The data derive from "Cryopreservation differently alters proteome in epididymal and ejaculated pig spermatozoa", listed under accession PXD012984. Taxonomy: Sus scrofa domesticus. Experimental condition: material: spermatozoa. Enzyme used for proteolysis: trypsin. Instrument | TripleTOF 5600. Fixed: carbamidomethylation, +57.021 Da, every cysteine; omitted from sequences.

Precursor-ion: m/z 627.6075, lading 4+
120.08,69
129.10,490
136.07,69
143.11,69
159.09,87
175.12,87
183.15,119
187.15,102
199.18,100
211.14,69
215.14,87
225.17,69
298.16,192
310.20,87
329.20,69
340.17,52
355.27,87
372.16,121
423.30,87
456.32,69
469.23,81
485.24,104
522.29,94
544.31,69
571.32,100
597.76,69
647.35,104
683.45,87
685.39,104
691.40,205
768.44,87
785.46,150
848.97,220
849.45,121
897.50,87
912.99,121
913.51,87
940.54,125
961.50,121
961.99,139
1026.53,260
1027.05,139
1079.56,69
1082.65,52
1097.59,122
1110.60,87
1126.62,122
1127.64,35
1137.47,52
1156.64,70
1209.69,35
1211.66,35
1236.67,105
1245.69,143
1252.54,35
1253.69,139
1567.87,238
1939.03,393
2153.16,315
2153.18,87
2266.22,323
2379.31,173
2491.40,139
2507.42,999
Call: KLITINQEWKPIEELQNVRR
Confidence: very high, 99%
Competing matches: nothing close
Mods: none
Molecular formula: C112H187N33O32
Theoretical neutral mass: 2506.4020 Da
Matched intensity: 57%
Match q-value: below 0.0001
Order not fixed by the main ion series: E13-R19
Peak identities:
  175.12 y1+ +R
  522.29 y8++
  1156.64 y9+ +I
  1253.69 y10+ +P
  691.40 y11++ +K
  1567.87 y12+ +W
  848.97 y13++ +E
  912.99 y14++ +Q
  1939.03 y15+ +N
  1026.53 y16++ +I
  2153.16 y17+ +T
  2266.22 y18+ +I
  2379.31 y19+ +L
  355.27 b3+ +KLI
  456.32 b4+ +T
  683.45 b6+ +IN
  940.54 b8+ +QE
  1126.62 b9+ +W
  768.44 y6-NH3+
  897.50 y7-NH3+
  1236.67 y10-NH3+
  961.50 y15-NH3++
  2507.42 prec+
  183.15 int(PI-CO)
  211.14 int(PI)
  485.24 int(INQE)
  159.09 W immonium